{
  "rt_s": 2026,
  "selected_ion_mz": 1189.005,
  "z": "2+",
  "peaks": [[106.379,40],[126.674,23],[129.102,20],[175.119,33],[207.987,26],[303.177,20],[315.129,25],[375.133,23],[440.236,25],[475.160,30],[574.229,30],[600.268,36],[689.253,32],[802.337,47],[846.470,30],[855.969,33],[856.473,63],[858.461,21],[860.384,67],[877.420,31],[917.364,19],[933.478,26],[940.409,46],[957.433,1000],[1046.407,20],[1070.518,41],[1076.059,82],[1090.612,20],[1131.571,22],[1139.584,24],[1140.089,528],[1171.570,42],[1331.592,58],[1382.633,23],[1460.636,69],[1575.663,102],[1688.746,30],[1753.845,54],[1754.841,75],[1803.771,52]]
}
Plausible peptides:
- GEQC[Carbamidomethyl]VDIDEC[Carbamidomethyl]TIPPYC[Carbamidomethyl]HQR [secure, 99%]
PTMs: carbamidomethylation on C4, carbamidomethylation on C10 and carbamidomethylation on C16; Calculated monoisotopic mass: 2375.9933 Da; Taxon: Homo sapiens; Observed mass: 2375.995 Da; Order taken from the database: G1-Q3, P14-Y15
Interpreted peaks:
| m/z | ion |
|---|---|
| 175.119 | y1 +R |
| 303.177 | y2 +Q |
| 440.236 | y3 +H |
| 600.268 | y4 +C[Carbamidomethyl] |
| 860.384 | y6 +PY |
| 957.433 | y7 +P |
| 1070.518 | y8 +I |
| 1171.570 | y9 +T |
| 1331.592 | y10 +C[Carbamidomethyl] |
| 1460.636 | y11 +E |
| 1575.663 | y12 +D |
| 1688.746 | y13 +I |
| 1803.771 | y14 +D |
| 315.129 | b3 +GEQ |
| 475.160 | b4 +C[Carbamidomethyl] |
| 574.229 | b5 +V |
| 689.253 | b6 +D |
| 802.337 | b7 +I |
| 917.364 | b8 +D |
| 1046.407 | b9 +E |
| 940.409 | y7-17 |
| 375.133 | C[Carbamidomethyl]VD internal |

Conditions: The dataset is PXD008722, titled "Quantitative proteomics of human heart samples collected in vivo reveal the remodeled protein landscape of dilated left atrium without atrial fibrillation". The origin of the sample is Homo sapiens. Recorded for this sample: material: right atrium biopsy; clinical group: mitral valve regurgitation; fraction: 9. Protease used: trypsin. The instrument was Q Exactive, and the fragmentation method was HCD.